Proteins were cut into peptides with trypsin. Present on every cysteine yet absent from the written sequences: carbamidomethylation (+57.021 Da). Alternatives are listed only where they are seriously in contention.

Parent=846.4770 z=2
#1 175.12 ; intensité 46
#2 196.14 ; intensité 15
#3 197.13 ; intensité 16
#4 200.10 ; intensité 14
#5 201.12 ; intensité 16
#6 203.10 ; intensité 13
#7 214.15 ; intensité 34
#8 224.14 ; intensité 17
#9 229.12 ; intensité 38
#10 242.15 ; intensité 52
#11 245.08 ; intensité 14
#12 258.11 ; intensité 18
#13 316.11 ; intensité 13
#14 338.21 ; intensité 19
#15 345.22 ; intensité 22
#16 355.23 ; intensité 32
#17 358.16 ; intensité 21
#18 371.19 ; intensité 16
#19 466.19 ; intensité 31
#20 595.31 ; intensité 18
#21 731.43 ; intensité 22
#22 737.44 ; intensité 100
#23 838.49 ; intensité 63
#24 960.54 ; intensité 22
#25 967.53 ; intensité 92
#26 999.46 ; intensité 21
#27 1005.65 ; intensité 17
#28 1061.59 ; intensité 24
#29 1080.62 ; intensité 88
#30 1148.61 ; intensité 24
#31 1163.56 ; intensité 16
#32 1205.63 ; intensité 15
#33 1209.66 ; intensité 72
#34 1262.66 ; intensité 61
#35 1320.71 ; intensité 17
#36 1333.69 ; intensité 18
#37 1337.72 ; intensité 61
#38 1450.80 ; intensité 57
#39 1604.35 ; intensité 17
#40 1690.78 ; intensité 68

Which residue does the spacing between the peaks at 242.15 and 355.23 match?
They sit 113.08 apart, and that matches leucine or isoleucine (L/I) (residue mass 113.08).

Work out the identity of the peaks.
737.44 y6
967.53 y8
1080.62 y9
1209.66 y10
838.49 y7
1337.72 y11
1450.80 y12
242.15 b2
175.12 y1
214.15 a2
355.23 b3
338.21 b3-17
595.31 b10^2
258.11 internal QE
224.14 b2-18
201.12 internal SL
371.19 internal LQE

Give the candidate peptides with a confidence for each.
QLLQEIETPHSLKR
Chance of being right: 0.99
Probable second peptide in the scan: LDEAGGSTTQTQELLK, 2+, precursor 845.93. Ions: b2 229.12, b3 358.16, y6 731.43, y8 960.54, y9 1061.59, y10 1148.61, y11 1205.63, y12 1262.66, y13 1333.69